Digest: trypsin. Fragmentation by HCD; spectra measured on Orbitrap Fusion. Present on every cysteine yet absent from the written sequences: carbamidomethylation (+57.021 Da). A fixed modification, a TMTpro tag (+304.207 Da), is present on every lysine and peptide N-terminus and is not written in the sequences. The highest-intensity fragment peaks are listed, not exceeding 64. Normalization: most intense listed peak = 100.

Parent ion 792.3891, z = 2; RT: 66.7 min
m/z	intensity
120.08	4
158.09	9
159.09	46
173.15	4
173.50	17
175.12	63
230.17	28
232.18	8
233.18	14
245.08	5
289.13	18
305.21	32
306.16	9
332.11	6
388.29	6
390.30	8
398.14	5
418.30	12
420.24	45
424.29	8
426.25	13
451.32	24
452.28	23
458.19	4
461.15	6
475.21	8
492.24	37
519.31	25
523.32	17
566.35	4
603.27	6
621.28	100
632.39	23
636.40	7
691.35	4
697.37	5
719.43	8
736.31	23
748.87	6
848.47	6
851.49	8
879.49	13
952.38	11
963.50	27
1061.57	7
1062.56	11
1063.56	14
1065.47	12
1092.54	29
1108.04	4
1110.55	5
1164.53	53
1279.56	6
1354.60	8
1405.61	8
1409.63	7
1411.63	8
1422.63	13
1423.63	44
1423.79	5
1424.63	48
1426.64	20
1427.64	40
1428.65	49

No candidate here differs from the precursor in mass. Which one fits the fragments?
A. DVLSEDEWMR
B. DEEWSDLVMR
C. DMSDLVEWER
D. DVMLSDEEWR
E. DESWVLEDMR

Chosen: A (DVLSEDEWMR). b and y ions matched: 15 for A, 4 for B, 3 for C, 5 for D and 4 for E.

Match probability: 99%
Identified fragments: [(158.09, "y1-NH3"), (159.09, "imm W"), (175.12, "y1"), (245.08, "internal ED"), (289.13, "y2-NH3"), (305.21, "whole tag"), (306.16, "y2"), (332.11, "internal SED"), (420.24, "b1"), (461.15, "internal SEDE"), (475.21, "y3-NH3"), (492.24, "y3"), (519.31, "b2"), (603.27, "y4-H2O"), (621.28, "y4"), (632.39, "b3"), (719.43, "b4"), (736.31, "y5"), (848.47, "b5"), (952.38, "y7"), (963.50, "b6"), (1065.47, "y8"), (1092.54, "b7"), (1164.53, "y9")]